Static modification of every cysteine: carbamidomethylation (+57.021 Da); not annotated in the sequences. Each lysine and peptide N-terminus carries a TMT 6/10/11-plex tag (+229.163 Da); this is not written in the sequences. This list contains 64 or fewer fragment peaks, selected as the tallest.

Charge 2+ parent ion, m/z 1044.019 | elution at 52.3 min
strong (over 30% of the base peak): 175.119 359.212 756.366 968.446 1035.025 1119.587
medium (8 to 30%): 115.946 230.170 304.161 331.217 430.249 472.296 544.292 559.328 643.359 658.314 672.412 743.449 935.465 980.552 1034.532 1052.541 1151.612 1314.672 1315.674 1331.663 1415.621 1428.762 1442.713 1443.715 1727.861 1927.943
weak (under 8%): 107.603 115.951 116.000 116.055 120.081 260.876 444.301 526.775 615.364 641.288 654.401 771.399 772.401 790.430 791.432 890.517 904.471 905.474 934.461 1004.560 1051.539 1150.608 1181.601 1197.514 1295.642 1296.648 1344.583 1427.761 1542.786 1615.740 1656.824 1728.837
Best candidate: ELSLAFNDPDFTGFER
Certainty: 99%
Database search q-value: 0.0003
Protein: 2,3-bisphosphoglycerate-independent phosphoglycerate mutase (gpmI, A0ABX6NBA1)
Position in protein: 269-284
Species: Oceanidesulfovibrio marinus
Peak labels: 175.119 -> y1 | 304.161 -> y2 | 756.366 -> y6 | 968.446 -> y8 | 1197.514 -> y10 | 1344.583 -> y11 | 1415.621 -> y12 | 1615.740 -> y14 | 359.212 -> b1 | 472.296 -> b2 | 559.328 -> b3 | 672.412 -> b4 | 743.449 -> b5 | 890.517 -> b6 | 1004.560 -> b7 | 1119.587 -> b8 | 1331.663 -> b10 | 654.401 -> b4-H2O | 331.217 -> a1 | 444.301 -> a2 | 120.081 -> immonium F | 230.170 -> whole tag
Probable co-eluting peptide: EANVFNFVYLPQEER (2+, m/z 1042.54): 430.249 -> b2 | 544.292 -> b3 | 643.359 -> b4 | 658.314 -> y5 | 771.399 -> y6 | 790.430 -> b5 | 904.471 -> b6 | 934.461 -> y7 | 1051.539 -> b7 | 1150.608 -> b8

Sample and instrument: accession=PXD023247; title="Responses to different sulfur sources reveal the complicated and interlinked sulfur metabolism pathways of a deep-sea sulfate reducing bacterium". Species: Oceanidesulfovibrio marinus. Recorded for this sample: run type: fraction series; strain: CS1; material: cells. The enzyme used for digestion was trypsin. The mass spectrometer used was Q Exactive Plus, with HCD as the fragmentation method.